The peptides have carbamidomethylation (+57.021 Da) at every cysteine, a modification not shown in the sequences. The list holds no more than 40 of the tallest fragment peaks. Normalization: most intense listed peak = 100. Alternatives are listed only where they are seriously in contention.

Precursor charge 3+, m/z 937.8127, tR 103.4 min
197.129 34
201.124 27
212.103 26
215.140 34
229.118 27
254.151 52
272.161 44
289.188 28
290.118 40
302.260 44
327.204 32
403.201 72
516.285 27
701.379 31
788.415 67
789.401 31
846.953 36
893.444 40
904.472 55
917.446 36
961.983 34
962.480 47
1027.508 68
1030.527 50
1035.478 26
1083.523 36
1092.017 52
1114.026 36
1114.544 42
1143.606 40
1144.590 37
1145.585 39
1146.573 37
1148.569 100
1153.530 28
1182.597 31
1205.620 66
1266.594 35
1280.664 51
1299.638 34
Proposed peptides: {"ITGMLLEMDN[Deamidated]GELLHLLESPDSLAAK": "98%"}
Modified residues: deamidation on N10; Chemical formula: C122H203N29O42S2; Monoisotopic mass: 2810.4082 Da; Precursor error: +2.9 ppm; Bonds covered: 16 of 25; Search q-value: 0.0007; Taxon: Ectocarpus siliculosus; Observed mass: 2810.416 Da
Identified fragments: [(289.188, "y3"), (701.379, "y7"), (788.415, "y8"), (917.446, "y9"), (1030.527, "y10"), (1143.606, "y11"), (1280.664, "y12"), (846.953, "y16^2"), (904.472, "y17^2"), (961.983, "y18^2"), (1027.508, "y19^2"), (1092.017, "y20^2"), (1148.569, "y21^2"), (215.140, "b2"), (272.161, "b3"), (403.201, "b4"), (516.285, "b5"), (201.124, "y2-NH3"), (1083.523, "y20-NH3^2"), (197.129, "b2-H2O"), (254.151, "b3-H2O"), (1153.530, "b21-NH3^2"), (290.118, "TGM internal"), (962.480, "y18^2 iso1")]

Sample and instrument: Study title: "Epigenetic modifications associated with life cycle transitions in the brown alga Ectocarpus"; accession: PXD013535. This one is from Ectocarpus siliculosus. Conditions of this sample: strain: Ec32; material: histones from isolated nuclei; extract: acid-extracted histones, SDS-PAGE gel band, protease digest. The peptides result from digestion with trypsin. The fragmentation method was HCD, and the measurements were made on Q Exactive HF-X.